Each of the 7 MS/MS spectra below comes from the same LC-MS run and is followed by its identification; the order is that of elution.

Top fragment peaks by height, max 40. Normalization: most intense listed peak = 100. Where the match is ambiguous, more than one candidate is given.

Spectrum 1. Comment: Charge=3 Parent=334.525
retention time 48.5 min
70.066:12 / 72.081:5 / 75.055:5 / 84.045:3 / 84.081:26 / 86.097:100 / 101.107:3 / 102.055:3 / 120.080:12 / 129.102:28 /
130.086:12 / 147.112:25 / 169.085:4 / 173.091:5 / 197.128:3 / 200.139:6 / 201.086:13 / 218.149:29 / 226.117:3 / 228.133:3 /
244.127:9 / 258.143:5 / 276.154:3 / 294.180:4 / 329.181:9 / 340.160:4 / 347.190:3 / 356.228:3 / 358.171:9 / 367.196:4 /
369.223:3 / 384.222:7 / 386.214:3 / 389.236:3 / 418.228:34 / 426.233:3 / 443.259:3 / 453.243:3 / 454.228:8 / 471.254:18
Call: DKNLLAEAK (99%)
Matched peaks:
70.066:12 "n/a" / 72.081:5 "n/a" / 75.055:5 "n/a" / 84.045:3 "imm. E-H2O" / 84.081:26 "imm. K-NH3" / 86.097:100 "imm. L/I" / 101.107:3 "imm. K" / 102.055:3 "imm. E" / 120.080:12 "n/a" / 129.102:28 "y1-H2O" /
130.086:12 "y1-NH3" / 147.112:25 "y1" / 169.085:4 "n/a" / 173.091:5 "int. AE-CO" / 197.128:3 "n/a" / 200.139:6 "y2-H2O" / 201.086:13 "int. AE" / 218.149:29 "y2" / 226.117:3 "b2-H2O" / 228.133:3 "int. NL" /
244.127:9 "b2" / 258.143:5 "n/a" / 276.154:3 "n/a" / 294.180:4 "n/a" / 329.181:9 "y3-H2O" / 340.160:4 "b3-H2O" / 347.190:3 "y3" / 356.228:3 "int. KNL" / 358.171:9 "b3" / 367.196:4 "n/a" /
369.223:3 "n/a" / 384.222:7 "n/a" / 386.214:3 "n/a" / 389.236:3 "n/a" / 418.228:34 "y4" / 426.233:3 "n/a" / 443.259:3 "a4" / 453.243:3 "b4-H2O" / 454.228:8 "b4-NH3" / 471.254:18 "b4"

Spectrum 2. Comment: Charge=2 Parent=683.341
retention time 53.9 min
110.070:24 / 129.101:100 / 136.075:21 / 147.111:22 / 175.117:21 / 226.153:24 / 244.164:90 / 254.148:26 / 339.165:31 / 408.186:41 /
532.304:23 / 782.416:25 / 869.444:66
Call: (-17.03)-QINSASHSLSNPK (90%)
Matched peaks:
110.070:24 "imm. H" / 129.101:100 "y1-H2O" / 136.075:21 "n/a" / 147.111:22 "y1" / 175.117:21 "n/a" / 226.153:24 "y2-H2O" / 244.164:90 "y2" / 254.148:26 "n/a" / 339.165:31 "b3" / 408.186:41 "b4-H2O" /
532.304:23 "n/a" / 782.416:25 "y7" / 869.444:66 "y8"

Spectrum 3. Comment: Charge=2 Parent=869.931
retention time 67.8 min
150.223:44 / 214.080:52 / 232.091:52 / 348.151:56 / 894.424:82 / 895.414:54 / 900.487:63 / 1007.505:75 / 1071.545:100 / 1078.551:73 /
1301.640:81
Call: SSGLSQTAINEDNKFK (90%)
Matched peaks:
150.223:44 "n/a" / 214.080:52 "b3-H2O" / 232.091:52 "b3" / 348.151:56 "n/a" / 894.424:82 "y7" / 895.414:54 "n/a" / 900.487:63 "n/a" / 1007.505:75 "y8" / 1071.545:100 "n/a" / 1078.551:73 "y9" /
1301.640:81 "n/a"

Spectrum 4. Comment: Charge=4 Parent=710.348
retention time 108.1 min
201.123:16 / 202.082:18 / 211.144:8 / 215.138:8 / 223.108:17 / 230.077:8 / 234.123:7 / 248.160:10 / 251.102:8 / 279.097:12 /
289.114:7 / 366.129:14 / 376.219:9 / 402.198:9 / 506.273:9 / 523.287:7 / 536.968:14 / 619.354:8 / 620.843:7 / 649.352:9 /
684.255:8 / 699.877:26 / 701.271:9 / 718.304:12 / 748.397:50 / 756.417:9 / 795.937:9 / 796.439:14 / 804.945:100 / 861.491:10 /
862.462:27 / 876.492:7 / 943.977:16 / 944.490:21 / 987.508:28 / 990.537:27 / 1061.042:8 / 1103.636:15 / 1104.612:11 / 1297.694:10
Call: LSNSSDNFSYDPLTGHINKPQFQTK (99%)
Matched peaks:
201.123:16 "b2" / 202.082:18 "int. SN" / 211.144:8 "int. PL" / 215.138:8 "int. LT" / 223.108:17 "int. SY-CO" / 230.077:8 "int. DN" / 234.123:7 "n/a" / 248.160:10 "y2" / 251.102:8 "int. SY" / 279.097:12 "int. YD" /
289.114:7 "int. SNS" / 366.129:14 "int. SYD" / 376.219:9 "y3" / 402.198:9 "b4" / 506.273:9 "int. PLTGH" / 523.287:7 "y4" / 536.968:14 "y14+++" / 619.354:8 "int. PLTGHI" / 620.843:7 "y10++" / 649.352:9 "y11++" /
684.255:8 "n/a" / 699.877:26 "y12++" / 701.271:9 "b7-NH3" / 718.304:12 "b7" / 748.397:50 "y6" / 756.417:9 "y13++" / 795.937:9 "y14-H2O++" / 796.439:14 "y14-NH3++" / 804.945:100 "y14++" / 861.491:10 "n/a" /
862.462:27 "y15++" / 876.492:7 "y7" / 943.977:16 "n/a" / 944.490:21 "n/a" / 987.508:28 "y17++" / 990.537:27 "y8" / 1061.042:8 "y18++" / 1103.636:15 "n/a" / 1104.612:11 "n/a" / 1297.694:10 "y11"

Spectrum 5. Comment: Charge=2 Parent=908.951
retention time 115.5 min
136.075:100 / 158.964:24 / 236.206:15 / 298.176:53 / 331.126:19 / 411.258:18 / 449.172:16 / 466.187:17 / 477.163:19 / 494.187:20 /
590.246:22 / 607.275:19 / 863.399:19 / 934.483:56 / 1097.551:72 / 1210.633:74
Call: QSDYIIYSVEASNISK (90%)
Matched peaks:
136.075:100 "imm. Y" / 158.964:24 "n/a" / 236.206:15 "n/a" / 298.176:53 "n/a" / 331.126:19 "b3" / 411.258:18 "n/a" / 449.172:16 "n/a" / 466.187:17 "n/a" / 477.163:19 "b4-NH3" / 494.187:20 "b4" /
590.246:22 "b5-NH3" / 607.275:19 "b5" / 863.399:19 "n/a" / 934.483:56 "y9" / 1097.551:72 "y10" / 1210.633:74 "y11"

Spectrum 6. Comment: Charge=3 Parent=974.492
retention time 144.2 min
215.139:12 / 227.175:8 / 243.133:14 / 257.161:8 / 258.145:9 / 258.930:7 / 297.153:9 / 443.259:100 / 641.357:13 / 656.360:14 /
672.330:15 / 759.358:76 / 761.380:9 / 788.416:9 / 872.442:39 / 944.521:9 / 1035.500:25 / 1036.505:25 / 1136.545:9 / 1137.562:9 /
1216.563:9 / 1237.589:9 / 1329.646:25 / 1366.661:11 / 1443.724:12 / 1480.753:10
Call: ELSSEQLKDGELLLETTYLSNDPAQK (90%)
Matched peaks:
215.139:12 "a2" / 227.175:8 "int. LL" / 243.133:14 "b2" / 257.161:8 "y2-H2O" / 258.145:9 "y2-NH3" / 258.930:7 "n/a" / 297.153:9 "int. PAQ" / 443.259:100 "y4" / 641.357:13 "n/a" / 656.360:14 "n/a" /
672.330:15 "y6" / 759.358:76 "y7" / 761.380:9 "n/a" / 788.416:9 "n/a" / 872.442:39 "y8" / 944.521:9 "n/a" / 1035.500:25 "y9" / 1036.505:25 "y9 isotope" / 1136.545:9 "y10" / 1137.562:9 "n/a" /
1216.563:9 "b11" / 1237.589:9 "y11" / 1329.646:25 "b12" / 1366.661:11 "y12" / 1443.724:12 "n/a" / 1480.753:10 "n/a"

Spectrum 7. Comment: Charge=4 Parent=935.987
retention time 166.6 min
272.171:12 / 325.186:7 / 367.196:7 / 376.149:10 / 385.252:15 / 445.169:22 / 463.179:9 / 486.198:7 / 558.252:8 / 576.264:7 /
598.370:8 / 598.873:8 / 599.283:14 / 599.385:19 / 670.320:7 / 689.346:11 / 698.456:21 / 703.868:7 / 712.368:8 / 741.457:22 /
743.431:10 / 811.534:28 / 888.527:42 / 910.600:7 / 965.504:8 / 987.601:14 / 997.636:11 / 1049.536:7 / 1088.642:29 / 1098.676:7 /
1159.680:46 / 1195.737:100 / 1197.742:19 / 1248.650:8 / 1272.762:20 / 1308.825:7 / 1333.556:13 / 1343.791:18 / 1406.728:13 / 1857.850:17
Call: VDSNSDNNSSNKAPNITVPDYSIIPTSVLVTLLPR (90%)
Matched peaks:
272.171:12 "y2" / 325.186:7 "int. PNI" / 367.196:7 "n/a" / 376.149:10 "int. PDY" / 385.252:15 "y3" / 445.169:22 "n/a" / 463.179:9 "int. PDYS" / 486.198:7 "n/a" / 558.252:8 "n/a" / 576.264:7 "int. PDYSI" /
598.370:8 "y11++" / 598.873:8 "y11++ isotope" / 599.283:14 "n/a" / 599.385:19 "y5" / 670.320:7 "n/a" / 689.346:11 "int. PDYSII" / 698.456:21 "y6" / 703.868:7 "n/a" / 712.368:8 "n/a" / 741.457:22 "n/a" /
743.431:10 "n/a" / 811.534:28 "y7" / 888.527:42 "n/a" / 910.600:7 "y8" / 965.504:8 "n/a" / 987.601:14 "n/a" / 997.636:11 "y9" / 1049.536:7 "n/a" / 1088.642:29 "n/a" / 1098.676:7 "y10" /
1159.680:46 "n/a" / 1195.737:100 "y11" / 1197.742:19 "n/a" / 1248.650:8 "n/a" / 1272.762:20 "n/a" / 1308.825:7 "y12" / 1333.556:13 "b13" / 1343.791:18 "n/a" / 1406.728:13 "n/a" / 1857.850:17 "b18"

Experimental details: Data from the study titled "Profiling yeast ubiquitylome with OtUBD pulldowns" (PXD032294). The sample comes from Saccharomyces cerevisiae. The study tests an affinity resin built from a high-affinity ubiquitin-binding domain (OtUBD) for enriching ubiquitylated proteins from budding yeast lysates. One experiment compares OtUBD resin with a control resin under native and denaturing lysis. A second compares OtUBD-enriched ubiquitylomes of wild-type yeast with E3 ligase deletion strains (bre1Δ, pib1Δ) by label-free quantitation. The sample: material: whole cell lysate, affinity pulldown eluate; medium: YPD; time: mid-exponential phase. Proteins were cut into peptides with trypsin. Acquisition was done on Q Exactive.